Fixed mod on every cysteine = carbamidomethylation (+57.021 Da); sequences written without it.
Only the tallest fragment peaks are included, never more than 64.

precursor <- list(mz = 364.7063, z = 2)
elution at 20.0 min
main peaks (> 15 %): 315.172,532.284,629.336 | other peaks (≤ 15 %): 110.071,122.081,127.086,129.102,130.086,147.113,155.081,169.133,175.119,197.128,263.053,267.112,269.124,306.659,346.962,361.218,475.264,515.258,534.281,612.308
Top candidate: VPGNSVR
How sure: very strong, 99%
Other contenders: n/a
Modified residues: none
Chemical formula: C30H53N11O10
Theoretical neutral mass: 727.3977 Da
Share of listed intensity explained: 91%
Protein match: Rho GTPase-activating protein 19 (ARHGAP19, Q14CB8)
Taxon: Homo sapiens
Precursor neutral mass: 727.398 Da
Fragment assignments: internal-PG-CO = 127.086, internal-PG = 155.081, a2 = 169.133, y1 = 175.119, b2 = 197.128, internal-PGN = 269.124, y6-NH3++ = 306.659, y6++ = 315.172, y3 = 361.218, y4 = 475.264, y5-NH3 = 515.258, y5 = 532.284, y6-NH3 = 612.308, y6 = 629.336

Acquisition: The sample was prepared from Homo sapiens. The enzyme used for digestion was trypsin. Frag. method: HCD.